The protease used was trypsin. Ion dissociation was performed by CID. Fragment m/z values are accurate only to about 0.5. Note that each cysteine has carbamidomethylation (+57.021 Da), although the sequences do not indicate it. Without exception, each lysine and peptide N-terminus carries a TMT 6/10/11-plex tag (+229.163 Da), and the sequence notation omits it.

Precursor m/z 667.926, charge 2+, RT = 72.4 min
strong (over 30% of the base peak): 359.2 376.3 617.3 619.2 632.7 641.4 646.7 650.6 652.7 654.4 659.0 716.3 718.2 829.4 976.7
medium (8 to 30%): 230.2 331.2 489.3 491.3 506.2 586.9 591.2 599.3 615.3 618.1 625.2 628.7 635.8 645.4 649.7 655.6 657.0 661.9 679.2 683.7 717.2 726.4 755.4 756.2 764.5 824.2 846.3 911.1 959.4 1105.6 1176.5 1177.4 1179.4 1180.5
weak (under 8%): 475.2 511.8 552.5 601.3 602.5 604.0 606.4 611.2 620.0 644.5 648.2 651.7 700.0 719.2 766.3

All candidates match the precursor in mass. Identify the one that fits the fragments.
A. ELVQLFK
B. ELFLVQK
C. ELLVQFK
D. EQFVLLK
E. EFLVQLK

Selected: E, EFLVQLK. The b and y ion matches total 6 for A, 7 for B, 6 for C, 7 for D and 12 for E.

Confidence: 0.99
Fragment matches: {"331.2": "a1", "359.2": "b1", "376.3": "y1", "489.3": "y2", "506.2": "b2", "591.2": "a3", "599.3": "y3-H2O", "601.3": "b3-H2O", "617.3": "y3", "619.2": "b3", "620.0": "b3 M+1", "659.0": "prec-H2O++", "716.3": "y4", "717.2": "y4 M+1", "718.2": "b4", "719.2": "b4 M+1", "829.4": "y5", "846.3": "b5", "959.4": "b6", "976.7": "y6"}